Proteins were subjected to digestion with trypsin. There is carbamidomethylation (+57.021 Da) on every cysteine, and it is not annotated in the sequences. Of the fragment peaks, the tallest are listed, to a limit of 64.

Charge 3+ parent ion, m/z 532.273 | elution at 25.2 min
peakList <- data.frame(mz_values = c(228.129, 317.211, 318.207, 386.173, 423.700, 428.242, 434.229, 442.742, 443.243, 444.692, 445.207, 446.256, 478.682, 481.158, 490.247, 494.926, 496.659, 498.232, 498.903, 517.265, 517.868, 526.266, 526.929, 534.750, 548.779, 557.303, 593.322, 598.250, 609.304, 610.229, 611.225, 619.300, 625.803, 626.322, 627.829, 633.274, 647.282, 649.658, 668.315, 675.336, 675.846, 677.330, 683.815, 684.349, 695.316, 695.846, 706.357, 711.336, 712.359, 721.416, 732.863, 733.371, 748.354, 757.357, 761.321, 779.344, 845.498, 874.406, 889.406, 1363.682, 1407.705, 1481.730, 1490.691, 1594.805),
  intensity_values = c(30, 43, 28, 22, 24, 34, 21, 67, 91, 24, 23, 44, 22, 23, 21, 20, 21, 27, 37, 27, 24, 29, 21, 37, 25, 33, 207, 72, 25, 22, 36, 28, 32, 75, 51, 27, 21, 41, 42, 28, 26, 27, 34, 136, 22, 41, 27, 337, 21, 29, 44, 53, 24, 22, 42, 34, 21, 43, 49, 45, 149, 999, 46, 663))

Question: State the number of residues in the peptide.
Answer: It contains 13 residues.

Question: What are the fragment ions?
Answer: b2 228.129; y3 317.211; internal NDR 386.173; y4-H2O 428.242; y7-NH3^2 434.229; y7^2 442.742; y4 446.256; parent-H2O^3 526.266; y9^2 548.779; y5 593.322; y11-H2O^2 675.336; y11^2 684.349; b6 711.336; y6 721.416; y12-NH3^2 732.863; y12-NH3^2 13C 733.371; b7 874.406; y12 1481.730; parent 1594.805

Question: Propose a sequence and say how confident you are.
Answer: {"INDRPDYKFELGK": "very strong, 99%"}

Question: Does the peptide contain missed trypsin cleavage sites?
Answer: 1, namely after K8.

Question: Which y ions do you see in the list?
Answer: y3, y4, y5, y6, y7, y9, y11 and y12.

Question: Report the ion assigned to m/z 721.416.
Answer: m/z 721.416 = y6; the last 6 residues (KFELGK), charge 1+.